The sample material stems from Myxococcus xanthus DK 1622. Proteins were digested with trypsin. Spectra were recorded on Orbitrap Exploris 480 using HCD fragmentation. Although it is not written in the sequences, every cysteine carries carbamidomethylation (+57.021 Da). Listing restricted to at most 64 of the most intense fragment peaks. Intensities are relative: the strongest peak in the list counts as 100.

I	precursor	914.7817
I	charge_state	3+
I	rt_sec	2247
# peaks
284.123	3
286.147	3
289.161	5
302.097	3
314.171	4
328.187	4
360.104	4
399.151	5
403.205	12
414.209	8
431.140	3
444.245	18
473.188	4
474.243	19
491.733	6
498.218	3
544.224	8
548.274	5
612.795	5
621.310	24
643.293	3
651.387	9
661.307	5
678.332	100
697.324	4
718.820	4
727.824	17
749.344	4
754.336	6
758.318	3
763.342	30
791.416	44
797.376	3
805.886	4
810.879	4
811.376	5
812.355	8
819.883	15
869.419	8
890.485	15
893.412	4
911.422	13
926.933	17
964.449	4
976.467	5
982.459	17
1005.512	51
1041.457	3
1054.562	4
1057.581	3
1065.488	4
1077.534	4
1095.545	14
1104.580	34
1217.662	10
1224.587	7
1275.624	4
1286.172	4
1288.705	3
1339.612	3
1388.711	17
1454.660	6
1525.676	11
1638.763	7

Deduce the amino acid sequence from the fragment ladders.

Neutral mass 2741.323 Da (precursor m/z 914.7817, 3+).

The y series goes from the C-terminus, and its starting value is water plus a proton (19.018):
y2 289.161: +270.143 = possibly N + R
y3 403.205: +114.044 = N
y4 474.243: +71.038 = A
y5 621.310: +147.067 = F
y6 678.332: +57.022 = G
y7 791.416: +113.084 = L/I
y8 890.485: +99.069 = V
y9 1005.512: +115.027 = D
y10 1104.580: +99.068 = V
y11 1217.662: +113.082 = L/I
y12 1288.705: +71.043 = A
Subtracting the last y ion from MH+: 1453.63 = a gap (residues unknown)

b-ion ladder, read starting at the N-terminus, from a single proton (1.007):
b 414.209: +413.202 = a gap (residues unknown)
b 697.324: +283.115 = possibly P + W
b 812.355: +115.031 = D
b 911.422: +99.067 = V
b 982.459: +71.037 = A
b 1095.545: +113.086 = L/I
b 1224.587: +129.042 = E
b 1339.612: +115.025 = D
b 1525.676: +186.064 = possibly W, or A + D, or E + G
b 1638.763: +113.087 = L/I

Across the two ladders, b 1339.612 to the complement of y 1288.705: 115.02 = D

That gives [gap 413.202][gap 283.115]DVALEDDALVDVLGFAN[gap 270.143]; these steps do not settle the rest. Read L as L or I.

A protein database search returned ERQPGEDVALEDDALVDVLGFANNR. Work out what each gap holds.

- ERQ: calculated 413.202, observed 413.202
- PGE: calculated 283.117, observed 283.115
- NR: calculated 270.144, observed 270.143
The peptide's calculated mass is 2741.326 Da.

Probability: 99%
Identified fragments: int PGE at 284.123; y2 at 289.161; int GED at 302.097; int ALE at 314.171; int LVD at 328.187; int EDD at 360.104; int PGED at 399.151; y3 at 403.205; b3 at 414.209; int EDDA at 431.140; int LEDD at 473.188; y4 at 474.243; b9^2 at 491.733; int PGEDV at 498.218; b10^2 at 548.274; b11^2 at 612.795; y5 at 621.310; y6-NH3 at 661.307; y6 at 678.332; b6 at 697.324; b13-H2O^2 at 718.820; b13^2 at 727.824; b14-H2O^2 at 754.336; b14^2 at 763.342; y7 at 791.416; b15-H2O^2 at 810.879; b15-NH3^2 at 811.376; b7 at 812.355; b15^2 at 819.883; b16^2 at 869.419; y8 at 890.485; b8-H2O at 893.412; b8 at 911.422; b17^2 at 926.933; b9-H2O at 964.449; b18^2 at 976.467; b9 at 982.459; y9 at 1005.512; b10-H2O at 1077.534; b10 at 1095.545; y10 at 1104.580; y11 at 1217.662; b11 at 1224.587; y12 at 1288.705; b12 at 1339.612; b14 at 1525.676; b15 at 1638.763